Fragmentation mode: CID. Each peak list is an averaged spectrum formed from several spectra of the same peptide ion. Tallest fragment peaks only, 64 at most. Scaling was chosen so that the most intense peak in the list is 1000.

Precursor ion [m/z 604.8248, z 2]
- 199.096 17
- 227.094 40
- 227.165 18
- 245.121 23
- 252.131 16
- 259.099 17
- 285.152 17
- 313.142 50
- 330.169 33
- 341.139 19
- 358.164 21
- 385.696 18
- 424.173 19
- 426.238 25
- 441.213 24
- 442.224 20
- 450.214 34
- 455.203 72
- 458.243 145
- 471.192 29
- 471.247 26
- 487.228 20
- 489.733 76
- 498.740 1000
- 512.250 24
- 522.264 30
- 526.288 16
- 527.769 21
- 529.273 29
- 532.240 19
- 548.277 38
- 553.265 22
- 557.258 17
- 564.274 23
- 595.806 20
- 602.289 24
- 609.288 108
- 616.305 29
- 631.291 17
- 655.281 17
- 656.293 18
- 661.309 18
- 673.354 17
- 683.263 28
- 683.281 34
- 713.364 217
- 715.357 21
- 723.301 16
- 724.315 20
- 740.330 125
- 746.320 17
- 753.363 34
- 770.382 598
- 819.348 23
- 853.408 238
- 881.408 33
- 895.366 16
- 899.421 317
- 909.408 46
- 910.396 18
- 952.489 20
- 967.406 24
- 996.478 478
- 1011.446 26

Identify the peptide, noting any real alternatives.
IVPEGPSAPWR - 99%

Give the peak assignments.
| m/z | ion |
|---|---|
| 458.243 | y3 |
| 529.273 | y4 |
| 616.305 | y5 |
| 713.364 | y6 |
| 770.382 | y7 |
| 385.696 | y7 2+ |
| 899.421 | y8 |
| 450.214 | y8 2+ |
| 996.478 | y9 |
| 498.740 | y9 2+ |
| 548.277 | y10 2+ |
| 441.213 | y3-NH3 |
| 512.250 | y4-NH3 |
| 753.363 | y7-NH3 |
| 881.408 | y8-H2O |
| 489.733 | y9-H2O 2+ |
| 595.806 | p-H2O 2+ |
| 313.142 | GPSA internal |

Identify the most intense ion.
m/z 498.740 = y9 2+; the last 9 residues (PEGPSAPWR), charge 2+.